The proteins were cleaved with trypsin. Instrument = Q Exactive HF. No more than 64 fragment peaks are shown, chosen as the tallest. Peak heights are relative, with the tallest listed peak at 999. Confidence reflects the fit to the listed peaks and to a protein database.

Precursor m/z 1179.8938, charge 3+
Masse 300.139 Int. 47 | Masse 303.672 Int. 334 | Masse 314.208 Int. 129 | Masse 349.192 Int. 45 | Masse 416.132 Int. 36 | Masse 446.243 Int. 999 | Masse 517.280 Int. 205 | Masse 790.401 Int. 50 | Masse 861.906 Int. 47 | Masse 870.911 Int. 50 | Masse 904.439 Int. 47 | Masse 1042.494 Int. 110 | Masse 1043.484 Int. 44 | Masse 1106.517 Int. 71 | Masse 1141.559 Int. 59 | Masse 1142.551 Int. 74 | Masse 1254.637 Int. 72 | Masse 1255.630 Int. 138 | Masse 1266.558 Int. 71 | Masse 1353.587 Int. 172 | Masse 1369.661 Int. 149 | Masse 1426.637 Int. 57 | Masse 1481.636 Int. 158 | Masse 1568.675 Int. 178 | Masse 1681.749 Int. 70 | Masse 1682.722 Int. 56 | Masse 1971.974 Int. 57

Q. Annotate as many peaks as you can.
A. 349.192 (y3+), 446.243 (y4+), 517.280 (y5+), 904.439 (y8+), 1106.517 (y10+), 1266.558 (y11+), 1353.587 (y12+), 1481.636 (y14+), 1568.675 (y15+), 1681.749 (y16+), 314.208 (b3+), 790.401 (b7+), 1042.494 (b9+), 1141.559 (b10+), 1254.637 (b11+), 1369.661 (b12+), 870.911 (b16-NH3++), 300.139 (internal-APM)

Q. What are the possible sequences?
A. TIVFNTNHDVLDGTETVISGASC[+57.0215]TTNC[+57.0215]LAPMAK (prob. 99%)

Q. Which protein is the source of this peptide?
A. Glyceraldehyde-3-phosphate dehydrogenase (gapC, Q8DVV3), residues 131 to 163.

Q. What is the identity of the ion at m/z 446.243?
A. The peak at m/z 446.243 comes from y4+, that is, the last 4 residues (PMAK), charge 1+.

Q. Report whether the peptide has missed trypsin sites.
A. None were missed.

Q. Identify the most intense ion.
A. Ion y4+ is the peak at m/z 446.243: the last 4 residues (PMAK), charge 1+.